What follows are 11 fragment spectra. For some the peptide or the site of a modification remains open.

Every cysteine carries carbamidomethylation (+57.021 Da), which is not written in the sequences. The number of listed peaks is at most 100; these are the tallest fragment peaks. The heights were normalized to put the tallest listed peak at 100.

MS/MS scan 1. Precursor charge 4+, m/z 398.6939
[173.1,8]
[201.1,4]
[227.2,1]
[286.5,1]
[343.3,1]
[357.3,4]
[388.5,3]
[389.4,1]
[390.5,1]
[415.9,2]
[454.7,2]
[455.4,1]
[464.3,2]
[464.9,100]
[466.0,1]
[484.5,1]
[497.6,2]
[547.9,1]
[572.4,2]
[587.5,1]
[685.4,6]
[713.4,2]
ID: EAFSHLDENFINR (90%)
Precursor error: +2.4 ppm | Protein match: unspecific monooxygenase (Cyp2j13, Q3UNV4) | Position in protein: 99-111 | Residues whose order the peaks leave open: E1-A2, F3-H5, D7-R13
What each peak is: 173.1 a2 | 201.1 b2 | 464.9 y11+++ | 572.4 b5 | 685.4 b6

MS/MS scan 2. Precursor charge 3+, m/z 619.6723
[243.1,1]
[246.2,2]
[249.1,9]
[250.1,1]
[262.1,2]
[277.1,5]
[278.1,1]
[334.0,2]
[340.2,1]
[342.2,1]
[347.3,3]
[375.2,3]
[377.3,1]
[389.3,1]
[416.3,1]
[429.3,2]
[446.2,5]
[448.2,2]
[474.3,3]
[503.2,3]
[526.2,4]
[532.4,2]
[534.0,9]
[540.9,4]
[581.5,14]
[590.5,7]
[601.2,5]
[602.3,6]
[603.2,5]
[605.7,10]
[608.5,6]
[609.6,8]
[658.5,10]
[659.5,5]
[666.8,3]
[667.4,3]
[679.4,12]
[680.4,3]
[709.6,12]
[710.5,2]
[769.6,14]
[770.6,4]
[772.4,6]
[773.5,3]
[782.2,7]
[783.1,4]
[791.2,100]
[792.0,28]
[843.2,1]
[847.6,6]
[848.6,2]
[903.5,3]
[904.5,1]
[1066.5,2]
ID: LCSLFRAAM(ox)LRSLFR (45%)
What each peak is: 246.2 a2 | 474.3 b4 | 534.0 b9++ | 540.9 y9++ | 581.5 b10-H2O++ | 590.5 b10++ | 791.2 y6 | 792.0 y6 isotope | 1066.5 b9

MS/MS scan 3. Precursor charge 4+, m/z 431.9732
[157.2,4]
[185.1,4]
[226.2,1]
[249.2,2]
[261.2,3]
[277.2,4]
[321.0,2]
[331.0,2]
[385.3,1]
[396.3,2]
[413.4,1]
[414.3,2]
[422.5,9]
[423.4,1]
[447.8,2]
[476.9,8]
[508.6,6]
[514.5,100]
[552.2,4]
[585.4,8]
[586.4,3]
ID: TAEVPLSEASGQDPPVK (60%)
What each peak is: 514.5 y10++

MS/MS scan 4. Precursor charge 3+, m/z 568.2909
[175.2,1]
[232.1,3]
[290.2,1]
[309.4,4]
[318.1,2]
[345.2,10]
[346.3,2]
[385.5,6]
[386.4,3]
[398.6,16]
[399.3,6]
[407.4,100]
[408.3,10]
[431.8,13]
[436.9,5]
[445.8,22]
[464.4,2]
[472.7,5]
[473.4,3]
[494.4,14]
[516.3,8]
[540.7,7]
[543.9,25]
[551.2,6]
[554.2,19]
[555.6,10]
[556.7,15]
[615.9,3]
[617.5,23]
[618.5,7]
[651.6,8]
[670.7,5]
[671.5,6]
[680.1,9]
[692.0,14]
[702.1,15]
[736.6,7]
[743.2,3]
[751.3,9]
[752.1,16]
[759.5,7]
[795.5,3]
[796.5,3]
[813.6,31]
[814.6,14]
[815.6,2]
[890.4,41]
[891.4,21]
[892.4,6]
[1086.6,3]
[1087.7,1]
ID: MAAAAGRSAWLAAWGGR (90%)
Precursor error: -0.8 ppm | Protein match: Calcium uptake protein 2, mitochondrial (Micu2, Q8CD10) | Position in protein: 1-17 | Residues whose order the peaks leave open: M1-A2, A5-G6, R7-S8, A9-L11, A12-G15, G16-R17
What each peak is: 232.1 y2 | 309.4 y6++ | 345.2 b4 | 473.4 b6 | 494.4 y9++ | 543.9 b11++ | 615.9 y11++ | 617.5 y6 | 618.5 y6 isotope | 680.1 y13++ | 736.6 b15++ | 751.3 y15++ | 1086.6 b11 | 1087.7 b11 isotope

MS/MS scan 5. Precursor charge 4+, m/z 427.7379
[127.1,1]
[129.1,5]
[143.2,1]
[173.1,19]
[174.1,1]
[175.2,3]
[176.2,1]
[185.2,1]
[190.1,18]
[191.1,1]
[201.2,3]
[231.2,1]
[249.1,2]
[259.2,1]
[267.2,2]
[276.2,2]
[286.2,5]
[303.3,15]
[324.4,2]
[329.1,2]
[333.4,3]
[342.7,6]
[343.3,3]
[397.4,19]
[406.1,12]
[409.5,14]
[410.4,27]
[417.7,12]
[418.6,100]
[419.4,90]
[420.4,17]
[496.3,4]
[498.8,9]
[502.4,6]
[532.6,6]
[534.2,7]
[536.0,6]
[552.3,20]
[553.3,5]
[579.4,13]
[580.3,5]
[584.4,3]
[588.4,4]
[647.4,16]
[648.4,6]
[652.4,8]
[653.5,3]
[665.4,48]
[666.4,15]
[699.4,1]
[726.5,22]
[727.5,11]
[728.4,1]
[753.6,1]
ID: KLHTVHLYNNALER (98%)
Precursor error: +0.5 ppm | Protein match: Podocan (Podn, Q7TQ62) | Position in protein: 361-374 | Residues whose order the peaks leave open: K1-H3, H6-E13
What each peak is: 175.2 y1 | 190.1 b3++ | 286.2 y2-H2O | 410.4 y10+++ | 579.4 b5 | 580.3 b5 isotope | 665.4 y11++

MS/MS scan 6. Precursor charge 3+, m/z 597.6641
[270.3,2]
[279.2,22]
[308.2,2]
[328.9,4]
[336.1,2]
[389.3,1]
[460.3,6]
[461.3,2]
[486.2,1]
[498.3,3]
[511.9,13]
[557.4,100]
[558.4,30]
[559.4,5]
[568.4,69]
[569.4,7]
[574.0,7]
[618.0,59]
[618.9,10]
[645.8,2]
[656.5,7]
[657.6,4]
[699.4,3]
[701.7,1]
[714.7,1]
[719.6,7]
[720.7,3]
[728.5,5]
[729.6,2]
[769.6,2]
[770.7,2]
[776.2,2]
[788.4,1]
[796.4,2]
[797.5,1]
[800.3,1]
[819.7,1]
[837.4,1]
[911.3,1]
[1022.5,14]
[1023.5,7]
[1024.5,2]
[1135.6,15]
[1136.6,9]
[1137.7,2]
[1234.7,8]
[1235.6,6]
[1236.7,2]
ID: MPARVTLGAHSLVPWR (75%)
What each peak is: 279.2 y4++ | 328.9 b6++ | 511.9 y9++ | 557.4 y4 | 558.4 y4 isotope | 568.4 y10++ | 618.0 b12++ | 656.5 b6 | 657.6 b6 isotope | 1022.5 y9 | 1023.5 y9 isotope | 1135.6 y10 | 1136.6 y10 isotope | 1234.7 b12 | 1235.6 b12 isotope

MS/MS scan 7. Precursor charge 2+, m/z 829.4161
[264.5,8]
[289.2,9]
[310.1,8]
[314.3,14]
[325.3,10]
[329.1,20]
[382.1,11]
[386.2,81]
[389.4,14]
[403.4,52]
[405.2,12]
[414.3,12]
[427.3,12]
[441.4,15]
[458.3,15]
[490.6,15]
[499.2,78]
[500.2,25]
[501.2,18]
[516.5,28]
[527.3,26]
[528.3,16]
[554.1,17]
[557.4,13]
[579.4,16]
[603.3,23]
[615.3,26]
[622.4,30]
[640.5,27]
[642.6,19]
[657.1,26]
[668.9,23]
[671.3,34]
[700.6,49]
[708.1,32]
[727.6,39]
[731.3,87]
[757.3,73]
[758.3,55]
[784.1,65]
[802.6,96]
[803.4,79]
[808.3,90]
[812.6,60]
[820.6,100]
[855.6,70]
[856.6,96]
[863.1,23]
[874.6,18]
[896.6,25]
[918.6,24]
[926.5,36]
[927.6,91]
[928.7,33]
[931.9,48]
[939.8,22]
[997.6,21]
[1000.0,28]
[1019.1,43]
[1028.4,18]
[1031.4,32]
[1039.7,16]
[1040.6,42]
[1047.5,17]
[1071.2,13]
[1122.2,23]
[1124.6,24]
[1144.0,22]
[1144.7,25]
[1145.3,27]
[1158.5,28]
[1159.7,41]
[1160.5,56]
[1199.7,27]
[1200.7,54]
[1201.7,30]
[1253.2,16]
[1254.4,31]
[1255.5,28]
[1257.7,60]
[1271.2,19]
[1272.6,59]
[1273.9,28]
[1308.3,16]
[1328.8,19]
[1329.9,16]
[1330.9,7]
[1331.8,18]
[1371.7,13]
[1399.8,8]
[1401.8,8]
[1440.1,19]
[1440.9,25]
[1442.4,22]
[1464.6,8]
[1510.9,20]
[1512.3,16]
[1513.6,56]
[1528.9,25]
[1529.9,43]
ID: EEQLAREAEARAER (98%)
Precursor error: -0.2 ppm | Residues whose order the peaks leave open: Q3-R6, E9-R11, A12-R14
What each peak is: 642.6 b11++ | 700.6 y12++ | 727.6 b6 | 802.6 y7 | 820.6 parent-H2O++ | 856.6 b7 | 927.6 b8 | 928.7 b8 isotope | 1039.7 b9-NH3 | 1399.8 y12 | 1510.9 y13-H2O | 1528.9 y13

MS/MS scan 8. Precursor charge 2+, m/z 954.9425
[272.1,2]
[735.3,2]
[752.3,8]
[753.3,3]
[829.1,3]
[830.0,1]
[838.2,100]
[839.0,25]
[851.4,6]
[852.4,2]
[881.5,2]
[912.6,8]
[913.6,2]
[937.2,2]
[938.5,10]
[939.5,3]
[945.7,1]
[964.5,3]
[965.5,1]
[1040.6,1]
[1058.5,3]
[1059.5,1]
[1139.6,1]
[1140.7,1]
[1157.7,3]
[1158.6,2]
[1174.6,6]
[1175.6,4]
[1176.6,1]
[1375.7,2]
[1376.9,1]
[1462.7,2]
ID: KDSTSTPNNLPPSM(ox)M(ox)TR (60%)
What each peak is: 851.4 y7 | 852.4 y7 isotope | 964.5 y8 | 965.5 y8 isotope | 1058.5 b10 | 1059.5 b10 isotope | 1174.6 y10-H2O

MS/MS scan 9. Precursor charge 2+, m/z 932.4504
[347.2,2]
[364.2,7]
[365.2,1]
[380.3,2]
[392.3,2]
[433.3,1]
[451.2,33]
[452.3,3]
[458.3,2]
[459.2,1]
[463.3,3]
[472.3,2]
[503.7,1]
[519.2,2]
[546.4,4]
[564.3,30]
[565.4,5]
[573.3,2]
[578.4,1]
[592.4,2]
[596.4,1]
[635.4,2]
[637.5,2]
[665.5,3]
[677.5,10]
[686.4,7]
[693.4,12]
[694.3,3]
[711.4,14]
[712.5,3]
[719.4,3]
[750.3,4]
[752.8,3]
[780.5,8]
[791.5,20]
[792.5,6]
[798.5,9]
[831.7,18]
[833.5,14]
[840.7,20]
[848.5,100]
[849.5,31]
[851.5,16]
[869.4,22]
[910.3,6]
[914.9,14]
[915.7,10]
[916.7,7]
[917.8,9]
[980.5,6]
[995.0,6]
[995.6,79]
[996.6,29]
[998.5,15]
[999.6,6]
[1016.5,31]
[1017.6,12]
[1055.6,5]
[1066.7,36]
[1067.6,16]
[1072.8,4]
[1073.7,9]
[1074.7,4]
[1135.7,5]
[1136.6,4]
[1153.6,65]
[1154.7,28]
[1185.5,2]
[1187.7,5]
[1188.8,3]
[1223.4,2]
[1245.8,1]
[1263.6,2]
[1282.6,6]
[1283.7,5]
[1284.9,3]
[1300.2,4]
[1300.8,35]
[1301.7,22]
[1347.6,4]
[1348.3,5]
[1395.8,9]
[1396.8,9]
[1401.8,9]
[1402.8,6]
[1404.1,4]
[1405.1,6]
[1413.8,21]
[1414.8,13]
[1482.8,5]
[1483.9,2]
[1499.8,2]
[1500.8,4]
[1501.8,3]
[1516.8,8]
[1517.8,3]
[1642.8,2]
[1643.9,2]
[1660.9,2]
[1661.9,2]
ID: FDYKDEKFLNLM(ox)ER (65%); else FDYKDEKFNLLM(ox)ER (25%)
The peaks leave doubt about the order of one residue pair.
What each peak is, assuming the first: 433.3 y3-H2O | 451.2 y3 | 452.3 y3 isotope | 546.4 y4-H2O | 564.3 y4 | 565.4 y4 isotope | 780.5 b6-H2O | 791.5 y6 | 792.5 y6 isotope | 798.5 b6 | 1055.6 b8-H2O | 1066.7 y8 | 1067.6 y8 isotope | 1073.7 b8 | 1074.7 b8 isotope | 1300.8 b10 | 1301.7 b10 isotope | 1395.8 b11-H2O | 1396.8 b11-H2O isotope | 1413.8 b11 | 1414.8 b11 isotope | 1661.9 a13

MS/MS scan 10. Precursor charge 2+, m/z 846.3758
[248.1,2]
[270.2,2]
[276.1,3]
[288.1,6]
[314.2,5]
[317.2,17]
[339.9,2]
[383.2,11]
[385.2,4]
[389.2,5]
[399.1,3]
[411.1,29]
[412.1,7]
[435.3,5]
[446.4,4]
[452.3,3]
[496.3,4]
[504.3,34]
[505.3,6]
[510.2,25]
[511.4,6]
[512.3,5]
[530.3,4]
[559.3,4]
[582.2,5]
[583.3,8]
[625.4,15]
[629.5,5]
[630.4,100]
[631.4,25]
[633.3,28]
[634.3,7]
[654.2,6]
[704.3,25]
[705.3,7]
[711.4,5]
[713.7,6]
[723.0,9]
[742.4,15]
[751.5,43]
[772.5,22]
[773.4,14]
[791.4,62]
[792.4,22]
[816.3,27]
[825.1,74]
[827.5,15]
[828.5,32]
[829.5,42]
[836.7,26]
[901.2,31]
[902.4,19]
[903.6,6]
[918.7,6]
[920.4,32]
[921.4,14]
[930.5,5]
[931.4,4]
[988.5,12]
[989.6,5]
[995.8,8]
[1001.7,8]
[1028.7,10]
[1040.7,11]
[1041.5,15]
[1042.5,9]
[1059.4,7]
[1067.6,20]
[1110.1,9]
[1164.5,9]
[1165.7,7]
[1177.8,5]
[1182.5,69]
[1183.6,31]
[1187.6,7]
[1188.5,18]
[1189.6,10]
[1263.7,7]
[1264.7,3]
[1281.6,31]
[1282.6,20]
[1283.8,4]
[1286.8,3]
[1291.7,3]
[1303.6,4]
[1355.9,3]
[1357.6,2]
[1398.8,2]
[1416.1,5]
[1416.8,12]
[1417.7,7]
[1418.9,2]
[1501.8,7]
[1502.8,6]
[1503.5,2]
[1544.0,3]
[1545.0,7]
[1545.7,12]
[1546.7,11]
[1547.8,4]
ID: M(ox)QGDGYCLKLTDM(ox)K (99%)
Precursor error: +0.3 ppm | Residues whose order the peaks leave open: M1-Q2, G3-G5, Y6-C7, K9-L10, T11-M13
What each peak is: 248.1 a2 | 510.2 y4 | 511.4 y4 isotope | 751.5 y6 | 828.5 b7 | 1041.5 a9 | 1164.5 b10-H2O | 1182.5 b10 | 1183.6 b10 isotope | 1187.6 y9 | 1416.8 y12 | 1417.7 y12 isotope | 1545.7 b13 | 1546.7 b13 isotope

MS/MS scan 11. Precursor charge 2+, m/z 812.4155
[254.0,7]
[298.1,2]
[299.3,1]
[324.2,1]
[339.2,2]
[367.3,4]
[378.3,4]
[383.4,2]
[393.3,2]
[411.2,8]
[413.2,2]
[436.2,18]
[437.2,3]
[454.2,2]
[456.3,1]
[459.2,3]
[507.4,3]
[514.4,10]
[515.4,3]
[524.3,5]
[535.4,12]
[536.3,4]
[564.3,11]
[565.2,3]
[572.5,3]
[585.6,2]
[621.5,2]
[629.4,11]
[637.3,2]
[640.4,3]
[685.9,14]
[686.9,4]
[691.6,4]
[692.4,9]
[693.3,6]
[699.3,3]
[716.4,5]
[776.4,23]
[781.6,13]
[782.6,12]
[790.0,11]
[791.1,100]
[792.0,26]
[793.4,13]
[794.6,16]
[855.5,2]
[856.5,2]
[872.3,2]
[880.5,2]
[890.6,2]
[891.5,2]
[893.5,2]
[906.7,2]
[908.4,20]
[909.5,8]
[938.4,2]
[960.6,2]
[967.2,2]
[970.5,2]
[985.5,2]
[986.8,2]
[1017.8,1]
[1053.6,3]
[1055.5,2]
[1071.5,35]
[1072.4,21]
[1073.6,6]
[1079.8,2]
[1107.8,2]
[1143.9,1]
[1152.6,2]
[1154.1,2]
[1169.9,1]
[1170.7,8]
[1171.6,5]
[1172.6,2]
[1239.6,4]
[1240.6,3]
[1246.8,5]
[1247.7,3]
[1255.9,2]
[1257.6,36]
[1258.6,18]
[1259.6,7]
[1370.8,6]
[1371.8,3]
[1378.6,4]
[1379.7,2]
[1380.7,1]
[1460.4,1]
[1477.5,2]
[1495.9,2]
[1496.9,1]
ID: unidentified

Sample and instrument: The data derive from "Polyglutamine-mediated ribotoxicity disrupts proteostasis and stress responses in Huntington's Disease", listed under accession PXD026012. Species in the dataset: Homo sapiens and Mus musculus. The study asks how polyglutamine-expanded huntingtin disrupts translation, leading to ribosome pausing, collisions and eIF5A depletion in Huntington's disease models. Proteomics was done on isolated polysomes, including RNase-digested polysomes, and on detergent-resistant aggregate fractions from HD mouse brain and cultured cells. Polysome or detergent-resistant aggregate proteins precipitated with methanol-chloroform, reduced, alkylated and trypsin digested in urea. Peptides were separated by nanoLC on a C18 EASY-Spray column and analysed by data-dependent MS/MS on a Q Exactive Plus or Orbitrap Elite. Enzyme used for proteolysis: trypsin. Fragment m/z values are accurate only to about 0.5.